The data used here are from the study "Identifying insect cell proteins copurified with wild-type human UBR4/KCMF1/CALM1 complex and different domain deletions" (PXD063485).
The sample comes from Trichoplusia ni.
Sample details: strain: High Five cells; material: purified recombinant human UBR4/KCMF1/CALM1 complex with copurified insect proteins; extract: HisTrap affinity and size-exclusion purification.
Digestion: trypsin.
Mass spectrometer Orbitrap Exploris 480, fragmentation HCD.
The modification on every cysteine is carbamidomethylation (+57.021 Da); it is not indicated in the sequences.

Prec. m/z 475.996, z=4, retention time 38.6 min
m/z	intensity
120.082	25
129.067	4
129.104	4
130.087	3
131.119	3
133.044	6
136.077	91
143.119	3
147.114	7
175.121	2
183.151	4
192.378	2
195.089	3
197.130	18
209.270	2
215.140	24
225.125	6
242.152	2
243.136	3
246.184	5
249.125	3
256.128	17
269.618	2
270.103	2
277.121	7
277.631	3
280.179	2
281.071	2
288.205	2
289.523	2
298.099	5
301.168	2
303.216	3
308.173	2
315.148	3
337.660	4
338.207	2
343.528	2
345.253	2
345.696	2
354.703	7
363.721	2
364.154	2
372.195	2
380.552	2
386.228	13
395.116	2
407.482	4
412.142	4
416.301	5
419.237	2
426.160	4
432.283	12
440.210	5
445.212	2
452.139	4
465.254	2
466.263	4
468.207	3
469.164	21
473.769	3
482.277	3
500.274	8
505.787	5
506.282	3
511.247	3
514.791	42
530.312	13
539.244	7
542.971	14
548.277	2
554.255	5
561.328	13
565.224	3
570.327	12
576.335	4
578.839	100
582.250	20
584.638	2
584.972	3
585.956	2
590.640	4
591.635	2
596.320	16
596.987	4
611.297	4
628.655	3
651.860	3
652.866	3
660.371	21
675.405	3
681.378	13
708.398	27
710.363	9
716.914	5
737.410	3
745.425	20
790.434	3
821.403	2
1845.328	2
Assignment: [+43.0058]-ACHGIYPLRDVCIRK
ID confidence: very likely, 90%
Modifications: carbamylation on the N-terminus
Calculated monoisotopic mass: 1899.9560 Da
Bond coverage: 14 of 14
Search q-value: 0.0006
Taxon: Trichoplusia ni
Residues the ladder does not order: none
Annotation:
147.11,y1
303.22,y2
416.30,y3
576.34,y4
675.41,y5
338.21,y5 2+
790.43,y6
473.77,y7 2+
530.31,y8 2+
578.84,y9 2+
386.23,y9 3+
660.37,y10 2+
716.91,y11 2+
745.43,y12 2+
542.97,y13 3+
407.48,y13 4+
596.32,y14 3+
412.14,b3
469.16,b4
582.25,b5
129.10,y1-H2O
130.09,y1-NH3
465.25,y7-NH3 2+
570.33,y9-NH3 2+
651.86,y10-NH3 2+
708.40,y11-NH3 2+
364.15,b6-H2O 2+
554.26,a5
195.09,HG internal
270.10,CH-CO internal
298.10,CH internal
308.17,HGI internal
468.21,CHGI internal
482.28,PLRD internal
133.04,immonium C(cam)
136.08,immonium Y